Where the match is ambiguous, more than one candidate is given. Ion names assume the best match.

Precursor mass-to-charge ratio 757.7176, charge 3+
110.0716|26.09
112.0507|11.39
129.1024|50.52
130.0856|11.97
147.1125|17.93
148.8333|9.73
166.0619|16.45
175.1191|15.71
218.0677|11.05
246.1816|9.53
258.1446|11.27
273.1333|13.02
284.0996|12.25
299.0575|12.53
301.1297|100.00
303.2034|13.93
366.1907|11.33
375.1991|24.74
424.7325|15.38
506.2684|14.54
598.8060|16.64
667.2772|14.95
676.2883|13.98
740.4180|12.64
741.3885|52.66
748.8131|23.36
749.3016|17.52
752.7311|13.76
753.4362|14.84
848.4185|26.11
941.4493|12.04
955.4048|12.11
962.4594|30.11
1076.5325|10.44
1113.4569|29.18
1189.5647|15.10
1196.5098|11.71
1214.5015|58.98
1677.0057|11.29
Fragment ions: 147.11 y1 +K; 246.18 y2 +V; 303.20 y3 +G; 848.42 y8; 962.46 y9 +N; 1189.56 y11 +NL; 258.14 b2 +KE; 375.20 b7 2+; 424.73 b8 2+ +V; 506.27 b9 2+ +Y; 598.81 b11 2+ +AN; 129.10 y1-H2O; 130.09 y1-NH3; 366.19 b7-H2O 2+; 110.07 immonium H
Shortlist:
* KEAVPSHVYANLNTQSNDGVK | 99%
Modified residues: none
Elemental formula: C97H155N29O34
Monoisotopic mass: 2270.1291 Da
Precursor error: +0.8 ppm
Cleavages seen: 11 of 20
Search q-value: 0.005
Precursor neutral mass: 2270.131 Da
Order taken from the database: K1-E2, A3-H7, T14-D18

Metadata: The digestion used trypsin. Measured on Orbitrap Exploris 480 (HCD).